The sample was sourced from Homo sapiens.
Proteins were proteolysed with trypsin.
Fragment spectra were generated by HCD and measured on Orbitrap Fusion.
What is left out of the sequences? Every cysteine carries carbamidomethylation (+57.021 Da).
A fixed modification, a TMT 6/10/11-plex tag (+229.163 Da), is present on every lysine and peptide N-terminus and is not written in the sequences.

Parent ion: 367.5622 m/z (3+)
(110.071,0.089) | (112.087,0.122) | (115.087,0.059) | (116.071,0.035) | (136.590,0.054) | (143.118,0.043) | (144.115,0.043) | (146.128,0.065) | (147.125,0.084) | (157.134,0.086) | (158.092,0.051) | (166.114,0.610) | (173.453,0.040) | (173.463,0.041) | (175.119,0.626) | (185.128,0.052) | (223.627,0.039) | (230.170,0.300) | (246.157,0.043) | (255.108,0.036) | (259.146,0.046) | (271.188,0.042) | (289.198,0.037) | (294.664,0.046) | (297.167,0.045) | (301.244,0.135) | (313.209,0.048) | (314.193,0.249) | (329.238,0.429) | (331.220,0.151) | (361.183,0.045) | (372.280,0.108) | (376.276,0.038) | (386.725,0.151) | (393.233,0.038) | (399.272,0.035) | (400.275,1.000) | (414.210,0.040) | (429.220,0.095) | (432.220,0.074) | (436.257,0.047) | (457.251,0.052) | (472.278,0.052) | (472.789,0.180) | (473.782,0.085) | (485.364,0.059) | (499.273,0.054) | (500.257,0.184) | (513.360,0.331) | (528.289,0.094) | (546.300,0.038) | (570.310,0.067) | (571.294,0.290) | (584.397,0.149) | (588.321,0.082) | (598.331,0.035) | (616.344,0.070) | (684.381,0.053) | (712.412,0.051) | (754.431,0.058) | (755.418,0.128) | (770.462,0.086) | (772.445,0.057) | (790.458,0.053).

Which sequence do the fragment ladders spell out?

Since the precursor at m/z 367.5622 has charge 3+, its neutral mass is 1099.665 Da.

y series, C-terminal end first, starting from the mass of water plus a proton (19.018):
y1 175.119: +156.101 = R
y2 331.220: +156.101 = R
y 588.321: +257.101 = tentatively A + W, or C(+57.02) + P, or E + Q, order unknown
y 772.445: +184.124 = tentatively A + L/I, order unknown
MH+ minus the last y ion: 328.23 = V with the terminal +229.16

b ladder as read from the N-terminus, with a proton (1.007) as the base:
b1 329.238: +328.231 = V with the terminal +229.16
b2 400.275: +71.037 = A
b3 513.360: +113.085 = L/I
b4 584.397: +71.037 = A
b 770.462: +186.065 = tentatively W, or A + D, or E + G, order unknown
(MH+ - H2O) less the final b ion: 312.20 = a gap consistent with R + R

Sequence with mass gaps: VALA{186.065}RR. L = Leu or Ile.

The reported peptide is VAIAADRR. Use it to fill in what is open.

AD accounts for the 186.065 gap (calc. 186.064).
The whole peptide comes to 1099.666 Da, against 1099.665 measured.

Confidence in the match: 99%
Interpreted peaks:
| m/z | ion |
|---|---|
| 112.087 | R-NH3 immonium |
| 157.134 | internal AI-CO |
| 158.092 | y1-NH3 |
| 166.114 | y2++ |
| 175.119 | y1 |
| 185.128 | internal AI |
| 223.627 | y3++ |
| 230.170 | whole tag |
| 259.146 | y4++ |
| 294.664 | y5++ |
| 301.244 | a1 |
| 313.209 | y2-H2O |
| 314.193 | y2-NH3 |
| 329.238 | b1 |
| 331.220 | y2 |
| 372.280 | a2 |
| 386.725 | y7++ |
| 400.275 | b2 |
| 414.210 | internal AADR |
| 429.220 | y3-NH3 |
| 485.364 | a3 |
| 499.273 | y4-H2O |
| 500.257 | y4-NH3 |
| 513.360 | b3 |
| 570.310 | y5-H2O |
| 571.294 | y5-NH3 |
| 584.397 | b4 |
| 588.321 | y5 |
| 684.381 | y6-NH3 |
| 754.431 | y7-H2O |
| 755.418 | y7-NH3 |
| 770.462 | b6 |
| 772.445 | y7 |